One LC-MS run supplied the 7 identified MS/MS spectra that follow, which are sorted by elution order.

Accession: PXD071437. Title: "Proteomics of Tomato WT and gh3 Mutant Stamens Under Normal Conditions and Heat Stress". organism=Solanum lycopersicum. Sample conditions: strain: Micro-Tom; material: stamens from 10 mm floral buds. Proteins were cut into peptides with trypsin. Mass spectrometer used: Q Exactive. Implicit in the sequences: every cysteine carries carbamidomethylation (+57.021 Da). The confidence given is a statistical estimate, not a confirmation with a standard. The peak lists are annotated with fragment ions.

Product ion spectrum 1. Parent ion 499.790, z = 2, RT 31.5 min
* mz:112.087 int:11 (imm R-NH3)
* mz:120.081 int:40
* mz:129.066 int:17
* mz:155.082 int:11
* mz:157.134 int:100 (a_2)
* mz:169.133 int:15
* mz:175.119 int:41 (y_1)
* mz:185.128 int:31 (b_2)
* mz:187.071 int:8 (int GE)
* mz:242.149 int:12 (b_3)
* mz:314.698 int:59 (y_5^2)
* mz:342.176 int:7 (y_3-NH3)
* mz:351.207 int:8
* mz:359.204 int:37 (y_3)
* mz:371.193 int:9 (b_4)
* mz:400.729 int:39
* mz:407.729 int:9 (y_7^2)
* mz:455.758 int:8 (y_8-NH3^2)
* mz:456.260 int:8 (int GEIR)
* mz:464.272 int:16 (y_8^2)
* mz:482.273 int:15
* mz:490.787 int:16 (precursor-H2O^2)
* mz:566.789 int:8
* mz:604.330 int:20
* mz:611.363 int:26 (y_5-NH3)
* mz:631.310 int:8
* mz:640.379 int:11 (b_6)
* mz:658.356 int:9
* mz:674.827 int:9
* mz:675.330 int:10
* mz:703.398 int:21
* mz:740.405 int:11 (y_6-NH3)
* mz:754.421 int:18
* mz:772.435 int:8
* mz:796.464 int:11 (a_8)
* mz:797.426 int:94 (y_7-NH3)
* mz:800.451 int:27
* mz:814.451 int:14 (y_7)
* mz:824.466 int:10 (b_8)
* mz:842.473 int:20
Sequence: ALGEIRPSR, probability 99%
Mods: none

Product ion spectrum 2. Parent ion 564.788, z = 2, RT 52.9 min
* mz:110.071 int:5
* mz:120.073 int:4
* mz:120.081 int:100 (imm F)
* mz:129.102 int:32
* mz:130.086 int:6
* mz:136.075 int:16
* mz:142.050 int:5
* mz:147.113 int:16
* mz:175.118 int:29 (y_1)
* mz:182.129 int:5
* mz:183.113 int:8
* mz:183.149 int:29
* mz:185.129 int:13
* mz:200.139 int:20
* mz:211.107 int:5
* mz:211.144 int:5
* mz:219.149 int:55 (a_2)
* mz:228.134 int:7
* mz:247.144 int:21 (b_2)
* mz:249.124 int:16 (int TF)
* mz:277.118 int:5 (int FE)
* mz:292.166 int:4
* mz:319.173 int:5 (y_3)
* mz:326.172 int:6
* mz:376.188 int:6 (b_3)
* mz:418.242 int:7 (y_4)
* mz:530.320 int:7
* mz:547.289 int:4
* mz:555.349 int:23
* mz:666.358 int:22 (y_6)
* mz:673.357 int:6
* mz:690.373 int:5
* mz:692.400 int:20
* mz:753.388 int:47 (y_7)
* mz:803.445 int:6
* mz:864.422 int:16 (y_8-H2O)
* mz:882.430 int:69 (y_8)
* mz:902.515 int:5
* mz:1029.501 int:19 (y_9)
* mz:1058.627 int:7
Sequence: VFESTFVGSR, probability 99%
Mods: none
Protein match: non-specific serine/threonine protein kinase (LOC101255414, A0A3Q7H244)
Residues: 23-32
Organism: Solanum lycopersicum

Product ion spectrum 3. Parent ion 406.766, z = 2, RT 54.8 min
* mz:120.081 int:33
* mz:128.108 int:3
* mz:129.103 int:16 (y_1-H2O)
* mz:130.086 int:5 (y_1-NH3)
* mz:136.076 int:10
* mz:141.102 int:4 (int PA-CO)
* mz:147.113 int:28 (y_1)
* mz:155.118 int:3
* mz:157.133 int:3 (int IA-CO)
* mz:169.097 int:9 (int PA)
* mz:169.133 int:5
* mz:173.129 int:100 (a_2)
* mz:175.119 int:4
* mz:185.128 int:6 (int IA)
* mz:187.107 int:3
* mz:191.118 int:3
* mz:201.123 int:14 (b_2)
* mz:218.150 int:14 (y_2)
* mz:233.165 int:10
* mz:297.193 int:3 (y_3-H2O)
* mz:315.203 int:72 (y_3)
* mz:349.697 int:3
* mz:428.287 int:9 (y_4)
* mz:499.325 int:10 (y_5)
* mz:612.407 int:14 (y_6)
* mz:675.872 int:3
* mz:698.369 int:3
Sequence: SIIAIPAK, probability 99%
Mods: none
Protein match: ER membrane protein complex subunit 1 (A0A3Q7HWY2)
Residues: 923-930
Organism: Solanum lycopersicum

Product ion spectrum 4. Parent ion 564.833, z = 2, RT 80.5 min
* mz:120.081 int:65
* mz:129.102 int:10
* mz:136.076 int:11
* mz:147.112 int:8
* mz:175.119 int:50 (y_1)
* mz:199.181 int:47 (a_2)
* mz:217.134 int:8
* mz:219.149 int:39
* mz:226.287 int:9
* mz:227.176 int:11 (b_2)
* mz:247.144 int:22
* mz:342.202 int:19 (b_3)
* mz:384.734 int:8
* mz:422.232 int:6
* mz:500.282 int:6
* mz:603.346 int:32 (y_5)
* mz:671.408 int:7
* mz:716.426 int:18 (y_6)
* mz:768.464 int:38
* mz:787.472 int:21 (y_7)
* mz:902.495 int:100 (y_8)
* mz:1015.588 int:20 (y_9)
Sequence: ILDAISIIDR, probability 99%
Mods: none
Protein match: Uncharacterized protein (A0A3Q7HVH2)
Residues: 46-55
Organism: Solanum lycopersicum

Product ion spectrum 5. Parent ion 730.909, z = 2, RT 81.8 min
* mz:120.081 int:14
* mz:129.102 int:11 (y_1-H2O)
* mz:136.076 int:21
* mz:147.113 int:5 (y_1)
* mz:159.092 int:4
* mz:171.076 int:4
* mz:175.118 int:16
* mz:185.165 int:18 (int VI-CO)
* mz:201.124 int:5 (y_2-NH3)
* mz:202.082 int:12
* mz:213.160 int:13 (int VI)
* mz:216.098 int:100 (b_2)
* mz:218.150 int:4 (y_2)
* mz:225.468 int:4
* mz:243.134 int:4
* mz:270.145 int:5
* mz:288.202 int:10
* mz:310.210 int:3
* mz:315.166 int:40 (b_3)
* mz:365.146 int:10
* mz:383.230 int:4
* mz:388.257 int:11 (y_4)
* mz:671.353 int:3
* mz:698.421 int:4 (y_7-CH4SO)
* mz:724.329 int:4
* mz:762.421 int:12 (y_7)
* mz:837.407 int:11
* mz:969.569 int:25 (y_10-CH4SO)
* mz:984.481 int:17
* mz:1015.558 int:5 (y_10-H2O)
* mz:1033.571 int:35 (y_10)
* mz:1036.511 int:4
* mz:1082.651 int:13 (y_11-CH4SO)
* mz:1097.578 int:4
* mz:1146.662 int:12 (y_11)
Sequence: TNVIGTLNM[Oxidation]LGLAK, probability 99%
Mods: oxidation on M9

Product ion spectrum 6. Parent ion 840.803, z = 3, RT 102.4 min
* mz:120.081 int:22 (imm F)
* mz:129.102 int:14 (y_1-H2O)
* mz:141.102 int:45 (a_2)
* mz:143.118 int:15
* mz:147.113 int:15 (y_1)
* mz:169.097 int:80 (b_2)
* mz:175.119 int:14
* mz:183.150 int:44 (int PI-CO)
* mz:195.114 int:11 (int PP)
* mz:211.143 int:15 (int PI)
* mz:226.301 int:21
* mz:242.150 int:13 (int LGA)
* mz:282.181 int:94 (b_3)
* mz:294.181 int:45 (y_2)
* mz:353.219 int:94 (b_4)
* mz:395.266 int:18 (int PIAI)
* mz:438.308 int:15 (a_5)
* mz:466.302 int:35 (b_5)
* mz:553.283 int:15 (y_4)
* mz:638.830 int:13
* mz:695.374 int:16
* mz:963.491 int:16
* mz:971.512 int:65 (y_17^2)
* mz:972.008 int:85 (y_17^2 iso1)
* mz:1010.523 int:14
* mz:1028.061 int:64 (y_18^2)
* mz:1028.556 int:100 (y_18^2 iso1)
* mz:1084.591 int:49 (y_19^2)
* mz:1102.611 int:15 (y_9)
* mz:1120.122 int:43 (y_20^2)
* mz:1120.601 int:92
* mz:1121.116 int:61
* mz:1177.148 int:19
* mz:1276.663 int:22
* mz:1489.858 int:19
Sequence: APIAILGAELDRPTPPELIMQFK, probability 90%
Mods: none
Protein match: Dienelactone hydrolase domain-containing protein (LOC101248912, A0A3Q7I516)
Residues: 163-185
Organism: Solanum lycopersicum

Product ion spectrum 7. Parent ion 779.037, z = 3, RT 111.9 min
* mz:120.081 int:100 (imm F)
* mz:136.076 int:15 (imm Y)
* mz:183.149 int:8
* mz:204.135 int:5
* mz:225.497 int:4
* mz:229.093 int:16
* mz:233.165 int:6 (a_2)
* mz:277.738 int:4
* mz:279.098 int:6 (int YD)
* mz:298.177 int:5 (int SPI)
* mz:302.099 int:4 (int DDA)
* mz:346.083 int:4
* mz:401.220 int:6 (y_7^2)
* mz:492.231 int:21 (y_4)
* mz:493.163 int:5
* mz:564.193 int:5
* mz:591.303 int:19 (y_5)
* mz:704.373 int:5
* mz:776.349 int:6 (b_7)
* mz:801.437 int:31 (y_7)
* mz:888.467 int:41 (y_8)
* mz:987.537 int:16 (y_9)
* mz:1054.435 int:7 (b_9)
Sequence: IFDDDAVYDFFVSPIVSEEK, probability 90%
Mods: none
Protein match: ATP synthase delta chain, chloroplastic (A0A3Q7JX44)
Residues: 98-117
Organism: Solanum lycopersicum